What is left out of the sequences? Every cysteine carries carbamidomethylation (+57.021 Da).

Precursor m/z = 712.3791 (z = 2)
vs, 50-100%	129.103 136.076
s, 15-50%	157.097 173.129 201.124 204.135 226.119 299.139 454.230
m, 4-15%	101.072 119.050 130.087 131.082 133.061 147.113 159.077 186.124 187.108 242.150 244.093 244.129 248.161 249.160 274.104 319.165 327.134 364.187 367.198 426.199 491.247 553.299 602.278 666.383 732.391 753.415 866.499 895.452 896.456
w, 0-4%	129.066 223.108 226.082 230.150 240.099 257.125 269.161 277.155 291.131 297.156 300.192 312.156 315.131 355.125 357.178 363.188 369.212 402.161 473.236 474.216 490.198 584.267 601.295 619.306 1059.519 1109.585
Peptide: GVSADQLSIVSYGK - very high
Modified residues: none; Calculated mass: 1422.7355 Da; Bonds covered: 11 of 13; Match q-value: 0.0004; Precursor neutral mass: 1422.744 Da; Order taken from the database: G1-V2, D5-Q6
Peak labels: Y immonium at 136.076 | a2 at 129.103 | int LS-CO at 173.129 | int LS at 201.124 | y4 at 454.230 | y2 at 204.135 | b2 at 157.097 | b3-H2O at 226.119 | y5 at 553.299 | y3 at 367.198 | int DQ at 244.093 | int SA-CO at 131.082 | y1 at 147.113 | int SA at 159.077 | y7 at 753.415 | int SAD at 274.104 | b3 at 244.129 | int QL at 242.150 | y2-H2O at 186.124 | Q immonium at 101.072 | y8 at 866.499 | y1-NH3 at 130.087 | y6 at 666.383 | y2-NH3 at 187.108 | int DQL at 357.178 | int SADQ at 402.161 | b4-H2O at 297.156 | int SIV at 300.192 | int ADQ at 315.131 | y10 at 1109.585

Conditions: The enzyme used for digestion was trypsin. Mass spectrometer used: Q Exactive.